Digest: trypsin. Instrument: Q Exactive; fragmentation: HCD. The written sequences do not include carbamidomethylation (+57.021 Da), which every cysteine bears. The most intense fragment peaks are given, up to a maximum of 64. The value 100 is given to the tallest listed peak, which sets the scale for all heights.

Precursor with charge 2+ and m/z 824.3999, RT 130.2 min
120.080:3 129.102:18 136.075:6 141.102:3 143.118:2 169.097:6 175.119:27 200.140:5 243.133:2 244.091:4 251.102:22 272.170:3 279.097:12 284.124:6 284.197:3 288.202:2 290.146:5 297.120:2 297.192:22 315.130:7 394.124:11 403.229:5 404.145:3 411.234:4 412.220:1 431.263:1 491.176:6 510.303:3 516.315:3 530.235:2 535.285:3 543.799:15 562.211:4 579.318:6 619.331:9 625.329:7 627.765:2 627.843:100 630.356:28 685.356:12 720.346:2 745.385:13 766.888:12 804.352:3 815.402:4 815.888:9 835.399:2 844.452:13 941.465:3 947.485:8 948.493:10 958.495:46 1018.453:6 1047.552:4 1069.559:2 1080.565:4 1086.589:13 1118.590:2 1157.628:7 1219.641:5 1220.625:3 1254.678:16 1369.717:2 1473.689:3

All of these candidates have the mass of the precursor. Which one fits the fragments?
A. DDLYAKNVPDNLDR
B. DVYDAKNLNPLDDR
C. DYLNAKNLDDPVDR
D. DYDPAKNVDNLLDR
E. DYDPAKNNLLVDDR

D

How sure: confident, 99%
Assignments:
136.08,Imm-Y
141.10,int(PA-CO)
169.10,int(PA)
175.12,y1
200.14,int(AK)
251.10,a2
279.10,b2
284.12,int(DPA)
290.15,y2
297.19,int(PAK)
394.12,b3
403.23,y3
411.23,int(PAKN)
412.22,int(DPAK)
491.18,b4
510.30,int(PAKNV)
516.32,y4
535.29,y9-NH3++
543.80,y9++
562.21,b5
579.32,y10++
619.33,y11-NH3++
625.33,int(PAKNVD)
627.84,y11++
630.36,y5
685.36,y12++
745.39,y6
766.89,y13++
804.35,b7
815.40,precursor-H2O++
815.89,precursor-NH3++
844.45,y7
941.47,y8-NH3
958.50,y8
1018.45,b9
1069.56,y9-NH3
1086.59,y9
1157.63,y10
1254.68,y11
1369.72,y12
1473.69,b13